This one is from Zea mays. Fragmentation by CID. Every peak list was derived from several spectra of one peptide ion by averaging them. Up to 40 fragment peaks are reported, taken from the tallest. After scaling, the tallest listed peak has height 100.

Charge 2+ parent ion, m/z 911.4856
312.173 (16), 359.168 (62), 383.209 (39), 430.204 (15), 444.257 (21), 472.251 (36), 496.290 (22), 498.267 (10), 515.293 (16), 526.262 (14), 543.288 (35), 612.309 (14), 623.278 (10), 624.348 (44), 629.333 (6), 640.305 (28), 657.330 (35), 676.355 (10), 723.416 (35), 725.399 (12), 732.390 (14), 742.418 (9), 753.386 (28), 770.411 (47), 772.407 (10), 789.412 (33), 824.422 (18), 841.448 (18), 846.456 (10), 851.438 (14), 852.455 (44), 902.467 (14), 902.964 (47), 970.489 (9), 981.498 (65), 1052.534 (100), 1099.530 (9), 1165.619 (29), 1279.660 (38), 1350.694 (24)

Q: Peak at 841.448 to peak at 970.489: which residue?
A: The gap comes to 129.041. The residue that fits is glutamate (E), residue mass 129.043.

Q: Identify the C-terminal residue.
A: Arginine, written R.

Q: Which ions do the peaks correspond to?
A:
| m/z | ion |
|---|---|
| 312.173 | y2 |
| 359.168 | b3 |
| 383.209 | y3 |
| 444.257 | a4 |
| 472.251 | b4 |
| 496.290 | y4 |
| 515.293 | a5 |
| 526.262 | b5-NH3 |
| 543.288 | b5 |
| 624.348 | y5 |
| 629.333 | a6 |
| 640.305 | b6-NH3 |
| 657.330 | b6 |
| 723.416 | y6 |
| 732.390 | y13^2 |
| 742.418 | a7 |
| 753.386 | b7-NH3 |
| 770.411 | b7 |
| 789.412 | y14^2 |
| 824.422 | b15^2 |
| 841.448 | b8 |
| 852.455 | y7 |
| 902.467 | precursor-H2O^2 |
| 902.964 | precursor-NH3^2 |
| 970.489 | b9 |
| 981.498 | y8 |
| 1052.534 | y9 |
| 1099.530 | b10 |
| 1165.619 | y10 |
| 1279.660 | y11 |
| 1350.694 | y12 |

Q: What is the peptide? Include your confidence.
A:
1) MLNLANLAEEVQIAHR (secure, 99%)

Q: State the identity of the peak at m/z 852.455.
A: The peak at m/z 852.455 belongs to y7, i.e. the last 7 residues (EVQIAHR), charge 1+.

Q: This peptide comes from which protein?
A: Phosphoenolpyruvate carboxylase 1 (PEP1, P04711), residues 105 to 120.